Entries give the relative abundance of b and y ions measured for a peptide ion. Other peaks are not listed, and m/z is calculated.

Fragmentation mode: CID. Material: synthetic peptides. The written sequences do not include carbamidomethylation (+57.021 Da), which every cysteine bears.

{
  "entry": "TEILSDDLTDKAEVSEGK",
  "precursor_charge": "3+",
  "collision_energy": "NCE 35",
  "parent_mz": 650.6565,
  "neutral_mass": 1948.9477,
  "peaks": [[204.134, 1, "y2"], [231.098, 15, "b2"], [260.142, 1, "y5 2+"], [333.177, 1, "y3"], [344.182, 8, "b3"], [420.209, 1, "y4"], [424.230, 1, "y8 2+"], [457.266, 3, "b4"], [481.743, 1, "y9 2+"], [519.277, 2, "y5"], [532.267, 1, "y10 2+"], [544.298, 1, "b5"], [588.809, 2, "y11 2+"], [616.306, 1, "b11 2+"], [659.325, 1, "b6"], [703.836, 6, "y13 2+"], [716.346, 1, "b13 2+"], [719.357, 1, "y7"], [747.352, 33, "y14 2+"], [765.880, 1, "b14 2+"], [774.352, 1, "b7"], [803.894, 50, "y15 2+"], [809.396, 1, "b15 2+"], [847.452, 1, "y8"], [860.436, 100, "y16 2+"], [873.918, 1, "b16 2+"], [887.436, 1, "b8"], [902.428, 1, "b17 2+"], [924.957, 1, "y17 2+"], [962.479, 1, "y9"], [988.483, 1, "b9"], [1063.527, 1, "y10"], [1103.510, 1, "b10"], [1291.638, 1, "y12"], [1302.642, 1, "b12"], [1431.685, 1, "b13"]]
}

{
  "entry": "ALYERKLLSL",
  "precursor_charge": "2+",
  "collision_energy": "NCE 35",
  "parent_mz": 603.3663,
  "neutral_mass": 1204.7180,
  "peaks": [[185.128, 9, "b2"], [219.134, 24, "y2"], [287.202, 1, "y5 2+"], [317.171, 1, "b5 2+"], [332.218, 8, "y3"], [348.192, 9, "b3"], [365.253, 3, "y6 2+"], [381.219, 1, "b6 2+"], [429.774, 5, "y7 2+"], [437.761, 21, "b7 2+"], [477.234, 8, "b4"], [494.303, 77, "b8 2+"], [511.306, 100, "y8 2+"], [537.819, 45, "b9 2+"], [567.848, 21, "y9 2+"], [573.397, 10, "y5"], [633.336, 13, "b5"], [729.498, 40, "y6"], [761.430, 38, "b6"], [858.541, 23, "y7"], [874.515, 65, "b7"], [987.599, 42, "b8"], [1021.604, 40, "y8"], [1074.631, 1, "b9"], [1134.688, 1, "y9"]]
}

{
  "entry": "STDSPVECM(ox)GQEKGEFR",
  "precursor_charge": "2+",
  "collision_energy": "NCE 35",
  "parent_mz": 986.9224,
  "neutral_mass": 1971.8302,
  "peaks": [[304.114, 1, "b3"], [322.187, 10, "y2"], [391.146, 1, "b4"], [451.230, 1, "y3"], [488.199, 1, "b5"], [508.251, 17, "y4"], [587.267, 2, "b6"], [629.271, 3, "y10 2+"], [636.346, 14, "y5"], [693.792, 4, "y11 2+"], [716.310, 5, "b7"], [733.300, 1, "b13 2+"], [743.327, 1, "y12 2+"], [761.811, 1, "b14 2+"], [765.389, 10, "y6"], [791.853, 33, "y13 2+"], [835.369, 100, "y14 2+"], [876.340, 3, "b8"], [893.448, 15, "y7"], [943.406, 2, "y16 2+"], [950.469, 14, "y8"], [1023.376, 1, "b9"], [1080.397, 1, "b10"], [1097.504, 6, "y9"], [1208.456, 2, "b11"], [1257.535, 18, "y10"], [1337.498, 5, "b12"], [1386.578, 13, "y11"], [1465.593, 4, "b13"], [1485.646, 2, "y12"], [1522.615, 1, "b14"], [1582.699, 3, "y13"], [1651.657, 7, "b15"], [1784.758, 1, "y15"], [1798.726, 1, "b16"]]
}

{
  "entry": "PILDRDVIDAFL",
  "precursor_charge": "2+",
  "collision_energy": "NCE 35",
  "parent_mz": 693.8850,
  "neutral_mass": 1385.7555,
  "peaks": [[211.144, 1, "b2"], [279.170, 13, "y2"], [324.228, 2, "b3"], [350.207, 3, "y3"], [355.695, 1, "b6 2+"], [405.229, 2, "b7 2+"], [439.255, 6, "b4"], [461.771, 3, "b8 2+"], [465.234, 7, "y4"], [519.285, 19, "b9 2+"], [532.275, 4, "y9 2+"], [554.803, 56, "b10 2+"], [578.318, 9, "y5"], [588.817, 4, "y10 2+"], [595.356, 15, "b5"], [628.338, 67, "b11 2+"], [645.359, 8, "y11 2+"], [677.387, 100, "y6"], [710.383, 3, "b6"], [792.414, 1, "y7"], [809.452, 16, "b7"], [922.536, 29, "b8"], [948.515, 2, "y8"], [1037.563, 13, "b9"], [1063.542, 2, "y9"], [1108.600, 36, "b10"], [1176.626, 7, "y10"], [1255.668, 5, "b11"], [1289.710, 1, "y11"]]
}